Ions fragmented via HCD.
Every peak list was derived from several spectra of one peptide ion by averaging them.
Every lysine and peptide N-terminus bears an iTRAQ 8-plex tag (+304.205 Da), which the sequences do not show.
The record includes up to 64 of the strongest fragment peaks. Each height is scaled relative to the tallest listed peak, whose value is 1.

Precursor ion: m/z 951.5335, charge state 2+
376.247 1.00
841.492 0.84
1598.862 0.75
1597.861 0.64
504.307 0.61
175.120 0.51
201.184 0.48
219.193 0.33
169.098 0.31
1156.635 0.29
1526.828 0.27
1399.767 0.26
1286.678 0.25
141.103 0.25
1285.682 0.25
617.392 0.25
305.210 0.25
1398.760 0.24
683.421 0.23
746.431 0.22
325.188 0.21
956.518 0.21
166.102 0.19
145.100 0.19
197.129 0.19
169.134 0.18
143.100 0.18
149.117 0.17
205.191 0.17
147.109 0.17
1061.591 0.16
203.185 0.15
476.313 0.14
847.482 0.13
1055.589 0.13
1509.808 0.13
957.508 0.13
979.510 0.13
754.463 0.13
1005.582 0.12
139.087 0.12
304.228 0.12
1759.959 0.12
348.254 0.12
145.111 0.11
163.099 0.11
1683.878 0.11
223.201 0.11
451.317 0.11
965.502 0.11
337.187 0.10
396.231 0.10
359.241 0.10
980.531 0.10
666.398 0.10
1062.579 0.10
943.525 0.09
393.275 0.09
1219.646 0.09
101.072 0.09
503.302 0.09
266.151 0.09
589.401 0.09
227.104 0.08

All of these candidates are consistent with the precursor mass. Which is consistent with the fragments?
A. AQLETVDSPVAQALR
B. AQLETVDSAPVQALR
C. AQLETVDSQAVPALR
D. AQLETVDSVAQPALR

The answer is B. The number of matched b and y ions is 16 for A, 18 for B, 16 for C and 16 for D.

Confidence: confident, 99%
Assignments: 376.247 (b1+), 841.492 (y8+), 1598.862 (b13-NH3+ isotope), 1597.861 (b13-NH3+), 504.307 (b2+), 175.120 (y1+), 169.098 (int AP), 1156.635 (y11+), 1526.828 (y14+), 1399.767 (y13+ isotope), 1286.678 (y12+ isotope), 141.103 (int AP-CO), 1285.682 (y12+), 617.392 (b3+), 305.210 (tag ion), 1398.760 (y13+), 683.421 (y6+), 746.431 (b4+), 325.188 (int PVQ), 956.518 (y9+), 197.129 (int PV), 169.134 (int PV-CO), 1061.591 (b7+), 476.313 (a2+), 847.482 (b5+), 1055.589 (y10+), 1509.808 (y14-NH3+), 957.508 (y9+ isotope), 754.463 (y7+), 348.254 (a1+), 396.231 (int APVQ), 359.241 (y3+), 666.398 (y6-NH3+), 1062.579 (b7+ isotope), 1219.646 (b9+), 101.072 (Imm-Q), 589.401 (a3+)